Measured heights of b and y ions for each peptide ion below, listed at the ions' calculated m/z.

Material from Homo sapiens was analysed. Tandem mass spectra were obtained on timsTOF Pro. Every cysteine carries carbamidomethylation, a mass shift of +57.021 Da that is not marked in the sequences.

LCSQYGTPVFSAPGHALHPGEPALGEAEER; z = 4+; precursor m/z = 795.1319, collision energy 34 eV
274.122	7	b_2
361.154	68	b_3
489.213	63	b_4
550.765	77	y_10(2+)
627.802	59	y_12(2+)
652.276	99	b_5
690.305	44	y_6
696.331	88	y_13(2+)
709.297	8	b_6
803.389	55	y_7
810.345	66	b_7
885.432	85	y_17(2+)
933.958	78	y_18(2+)
962.462	68	b_18(2+)
969.477	74	y_19(2+)
971.479	65	y_9
1006.466	40	b_9
1012.993	100	y_20(2+)
1086.527	58	y_21(2+)
1104.021	41	b_21(2+)
1136.061	36	y_22(2+)
1153.535	32	b_10
1184.588	69	y_23(2+)

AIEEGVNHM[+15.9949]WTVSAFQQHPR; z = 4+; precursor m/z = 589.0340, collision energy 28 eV
272.172	44	y_2
314.171	41	b_3
333.178	67	y_5(2+)
406.712	62	y_6(2+)
409.231	52	y_3
442.230	71	y_7(2+)
443.214	49	b_4
485.746	85	y_8(2+)
500.235	62	b_5
535.281	66	y_9(2+)
537.289	43	y_4
585.804	53	y_10(2+)
665.348	100	y_5
678.844	63	y_11(2+)
752.362	59	y_12(2+)
812.416	40	y_6
820.891	50	y_13(2+)
883.453	58	y_7
955.958	29	y_16(2+)
970.485	45	y_8
1020.479	52	y_17(2+)
1069.554	24	y_9
1170.601	31	y_10

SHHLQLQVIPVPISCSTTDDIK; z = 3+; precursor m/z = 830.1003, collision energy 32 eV
422.725	54	b_7(2+)
472.259	100	b_8(2+)
475.241	47	b_4
528.801	82	b_9(2+)
577.327	52	b_10(2+)
618.792	85	y_11(2+)
626.862	95	b_11(2+)
675.388	53	b_12(2+)
716.384	10	b_6
716.853	55	y_13(2+)
731.930	46	b_13(2+)
773.395	73	y_14(2+)
779.378	44	y_7
844.442	53	b_7
939.409	42	y_8
943.501	15	y_17(2+)
1026.441	30	y_9
1056.595	38	b_9
1236.578	20	y_11
1252.716	13	b_11
1432.699	38	y_13

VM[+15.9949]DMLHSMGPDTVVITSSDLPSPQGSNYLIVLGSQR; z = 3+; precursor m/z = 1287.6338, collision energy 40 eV
447.231	38	y_4
560.315	50	y_5
659.383	49	y_6
772.468	30	y_7
858.457	100	y_16(2+)
914.999	33	y_17(2+)

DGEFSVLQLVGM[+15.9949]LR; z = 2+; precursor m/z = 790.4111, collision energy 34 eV
492.260	100	y_4
536.199	97	b_5
591.328	52	y_5
635.267	17	b_6
704.412	74	y_6
832.471	31	y_7
876.410	60	b_8
945.555	59	y_8
989.494	53	b_9
1044.623	26	y_9
1088.562	42	b_10
1131.655	71	y_10

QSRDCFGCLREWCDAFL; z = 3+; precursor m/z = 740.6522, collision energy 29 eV
279.170	52	y_2
506.192	77	b_8(2+)
625.265	100	y_5
705.306	46	b_11(2+)
798.346	94	b_12(2+)
878.361	69	b_13(2+)
935.875	50	b_14(2+)
971.393	67	b_15(2+)
1044.927	100	b_16(2+)
1046.445	58	y_16(2+)

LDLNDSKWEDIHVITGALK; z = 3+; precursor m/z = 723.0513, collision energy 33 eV
331.234	66	y_3
419.761	57	y_8(2+)
489.303	42	y_5
551.264	100	b_9(2+)
571.272	43	b_5
602.387	98	y_6
608.778	66	b_10(2+)
701.456	73	y_7
733.849	71	b_12(2+)
783.383	71	b_13(2+)
798.941	99	y_14(2+)
913.476	51	y_16(2+)
951.599	30	y_9
970.018	43	y_17(2+)
1027.531	77	y_18(2+)
1066.625	48	y_10
1216.548	57	b_10
1329.632	62	b_11

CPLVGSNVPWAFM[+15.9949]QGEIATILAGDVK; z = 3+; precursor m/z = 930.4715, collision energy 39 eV
371.175	38	b_3
418.230	47	y_4
470.243	33	b_4
489.267	37	y_5
602.351	25	y_6
657.867	36	y_13(2+)
715.435	64	y_7
728.340	41	b_7
731.385	91	y_14(2+)
816.483	39	y_8
827.408	25	b_8
840.437	61	y_16(2+)
887.520	100	y_9
924.461	30	b_9
982.003	49	y_18(2+)
1000.604	29	y_10
1110.540	21	b_10
1181.577	34	b_11
1186.668	30	y_12
1314.726	22	y_13